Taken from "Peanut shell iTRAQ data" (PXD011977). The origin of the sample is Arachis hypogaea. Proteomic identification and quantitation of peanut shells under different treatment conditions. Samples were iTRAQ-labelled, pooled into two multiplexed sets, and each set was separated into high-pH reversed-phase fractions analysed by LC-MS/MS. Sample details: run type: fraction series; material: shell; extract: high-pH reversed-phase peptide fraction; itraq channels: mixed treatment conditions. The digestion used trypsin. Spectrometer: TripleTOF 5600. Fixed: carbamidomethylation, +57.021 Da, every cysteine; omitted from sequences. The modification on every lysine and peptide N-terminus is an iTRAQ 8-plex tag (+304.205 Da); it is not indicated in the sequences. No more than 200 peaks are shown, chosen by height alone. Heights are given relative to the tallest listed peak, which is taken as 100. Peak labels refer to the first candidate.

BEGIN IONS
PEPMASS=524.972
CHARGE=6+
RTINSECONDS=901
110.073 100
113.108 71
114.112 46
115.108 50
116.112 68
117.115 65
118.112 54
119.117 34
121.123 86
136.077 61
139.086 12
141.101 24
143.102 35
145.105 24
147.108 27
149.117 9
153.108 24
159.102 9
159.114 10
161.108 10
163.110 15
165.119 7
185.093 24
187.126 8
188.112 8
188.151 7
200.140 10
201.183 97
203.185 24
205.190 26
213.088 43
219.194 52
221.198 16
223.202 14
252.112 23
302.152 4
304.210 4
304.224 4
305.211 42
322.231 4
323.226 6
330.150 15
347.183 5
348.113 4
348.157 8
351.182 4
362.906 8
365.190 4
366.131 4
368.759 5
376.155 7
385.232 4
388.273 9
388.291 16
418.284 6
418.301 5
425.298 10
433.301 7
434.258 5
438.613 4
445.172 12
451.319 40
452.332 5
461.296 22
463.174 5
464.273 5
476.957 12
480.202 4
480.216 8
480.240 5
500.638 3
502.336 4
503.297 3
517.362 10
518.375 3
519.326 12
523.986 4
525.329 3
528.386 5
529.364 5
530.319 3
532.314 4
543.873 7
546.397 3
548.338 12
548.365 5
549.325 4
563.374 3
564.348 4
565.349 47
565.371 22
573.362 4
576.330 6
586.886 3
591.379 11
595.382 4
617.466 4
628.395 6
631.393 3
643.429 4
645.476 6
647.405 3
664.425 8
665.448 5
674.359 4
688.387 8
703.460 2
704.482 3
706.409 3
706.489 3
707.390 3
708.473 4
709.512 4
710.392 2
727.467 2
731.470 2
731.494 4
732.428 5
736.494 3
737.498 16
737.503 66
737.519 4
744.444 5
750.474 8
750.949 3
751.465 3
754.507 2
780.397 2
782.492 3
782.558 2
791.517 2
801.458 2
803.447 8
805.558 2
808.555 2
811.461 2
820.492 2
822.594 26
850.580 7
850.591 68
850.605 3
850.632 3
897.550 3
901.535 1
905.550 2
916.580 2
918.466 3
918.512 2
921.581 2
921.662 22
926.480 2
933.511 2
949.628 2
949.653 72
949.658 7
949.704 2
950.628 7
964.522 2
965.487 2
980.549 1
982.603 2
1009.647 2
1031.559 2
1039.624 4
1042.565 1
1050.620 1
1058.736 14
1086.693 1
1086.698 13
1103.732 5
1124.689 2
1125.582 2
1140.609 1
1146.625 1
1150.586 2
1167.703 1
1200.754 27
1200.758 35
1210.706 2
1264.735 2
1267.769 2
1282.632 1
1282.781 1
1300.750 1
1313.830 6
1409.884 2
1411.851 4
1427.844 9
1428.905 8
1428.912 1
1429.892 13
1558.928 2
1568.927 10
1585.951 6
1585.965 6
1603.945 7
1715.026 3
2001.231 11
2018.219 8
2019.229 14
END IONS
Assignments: 451.319 (y1 +K), 565.371 (y2 +N), 664.425 (y3 +V), 751.465 (y4 +S), 803.447 (y16+++), 737.503 (b1 +K), 850.591 (b2 +L), 949.658 (b3 +V), 1086.698 (b4 +H), 543.873 (b4++), 362.906 (b4+++), 1200.758 (b5 +N), 1313.830 (b6 +I), 438.613 (b6+++), 1428.905 (b7 +D), 476.957 (b7+++), 750.474 (b8++ +A), 500.638 (b8+++), 2019.229 (b10 +SK), 744.444 (b12+++ +PD), 548.338 (y2-NH3), 647.405 (y3-NH3), 964.522 (y12-NH3++), 1411.851 (b7-NH3), 1568.927 (b9-H2O), 2001.231 (b10-H2O), 709.512 (a1), 822.594 (a2), 921.662 (a3), 365.190 (internal HNI), 480.216 (internal HNID), 110.073 (H immonium), 136.077 (Y immonium), 305.211 (whole tag), 113.108 (reporter ion), 114.112 (reporter ion), 115.108 (reporter ion), 116.112 (reporter ion), 117.115 (reporter ion), 118.112 (reporter ion), 119.117 (reporter ion), 121.123 (reporter ion)
Proposed sequence: KLVHNIDASKPDYSVNK [firm]
Modified residues: only the fixed ones | Formula: C113[13C]28H234N36[15N]4O39 | Share of listed intensity explained: 47% | Bond coverage: 14 of 16 | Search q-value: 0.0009 | Residues whose order the peaks leave open: S9-K10, P11-D12